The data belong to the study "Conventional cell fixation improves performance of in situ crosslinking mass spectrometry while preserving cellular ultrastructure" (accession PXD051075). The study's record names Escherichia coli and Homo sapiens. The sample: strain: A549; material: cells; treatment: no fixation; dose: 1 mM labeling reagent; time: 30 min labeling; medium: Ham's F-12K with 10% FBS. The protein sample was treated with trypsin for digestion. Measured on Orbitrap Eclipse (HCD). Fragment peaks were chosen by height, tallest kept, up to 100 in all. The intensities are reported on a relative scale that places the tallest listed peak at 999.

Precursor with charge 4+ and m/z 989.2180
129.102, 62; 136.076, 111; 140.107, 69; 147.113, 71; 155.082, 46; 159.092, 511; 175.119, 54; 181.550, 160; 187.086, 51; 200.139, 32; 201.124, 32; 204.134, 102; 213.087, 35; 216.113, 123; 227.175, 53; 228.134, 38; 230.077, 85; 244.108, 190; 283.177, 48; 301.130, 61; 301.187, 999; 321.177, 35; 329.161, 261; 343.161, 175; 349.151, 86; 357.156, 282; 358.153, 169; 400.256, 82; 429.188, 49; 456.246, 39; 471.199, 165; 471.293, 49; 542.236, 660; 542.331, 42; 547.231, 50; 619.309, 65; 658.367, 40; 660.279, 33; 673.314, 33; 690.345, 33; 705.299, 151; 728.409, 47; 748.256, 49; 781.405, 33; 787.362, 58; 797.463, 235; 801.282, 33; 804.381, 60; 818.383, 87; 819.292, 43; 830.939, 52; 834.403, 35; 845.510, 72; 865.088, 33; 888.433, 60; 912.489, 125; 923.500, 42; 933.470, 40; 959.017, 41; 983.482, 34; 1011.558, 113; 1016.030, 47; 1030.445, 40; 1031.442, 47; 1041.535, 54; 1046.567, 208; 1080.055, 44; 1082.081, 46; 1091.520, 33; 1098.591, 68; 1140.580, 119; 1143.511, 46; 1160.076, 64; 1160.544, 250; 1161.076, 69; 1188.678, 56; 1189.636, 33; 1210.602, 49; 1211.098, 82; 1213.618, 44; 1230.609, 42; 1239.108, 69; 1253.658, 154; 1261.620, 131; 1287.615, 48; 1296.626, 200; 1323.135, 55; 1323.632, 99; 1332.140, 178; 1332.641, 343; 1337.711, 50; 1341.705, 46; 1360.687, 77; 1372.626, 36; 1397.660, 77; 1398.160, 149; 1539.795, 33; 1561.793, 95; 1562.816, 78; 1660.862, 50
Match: (+42.01)-AGWNAYIDNLMADGTC(+57.02)QDAAIVGYKDSPSVWAAVPGK (near certain)
Modifications: acetylation on the N-terminus and carbamidomethylation on C16
Chemical formula: C175H261N45O56S2
Calculated monoisotopic mass: 3952.8400 Da
Error: +0.7 ppm
Matched intensity: 71%
Bonds covered: 26 of 36
Protein: Profilin-1 (PFN1, P07737)
Species: Homo sapiens
Order not fixed by the main ion series: A1-W3, D8-L10, D18-I21, G23-Y24, P28-V30
Marked peaks:
129.102,y1-H2O
136.076,immonium Y
147.113,y1
155.082,int PG
159.092,immonium W
200.139,int NL-CO
204.134,y2
216.113,int GW-CO
228.134,int NL
230.077,int DN
244.108,int GW
283.177,y3-H2O
301.130,int WN
301.187,y3
329.161,a3
343.161,int IDN
349.151,int NAY
357.156,b3
358.153,int GWN
400.256,y4
429.188,int GWNA
456.246,int IDNL
471.199,b4
471.293,y5
542.236,b5
542.331,y6
705.299,b6
728.409,y7
781.405,y15++
818.383,b7
830.939,y16++
888.433,y26+++
1011.558,y10
1016.030,y20++
1080.055,y21++
1098.591,y11
1143.511,b10-NH3
1160.076,y22++
1160.544,b10
1210.602,y23++
1211.098,y23++ isotope
1213.618,y12
1230.609,y24-NH3++
1239.108,y24++
1287.615,y25-H2O++
1296.626,y25++
1323.135,y26-H2O++
1323.632,y26-NH3++
1332.140,y26++
1332.641,y26++ isotope
1341.705,y13
1397.660,y27++
1398.160,y27++ isotope
1561.793,y15
1660.862,y16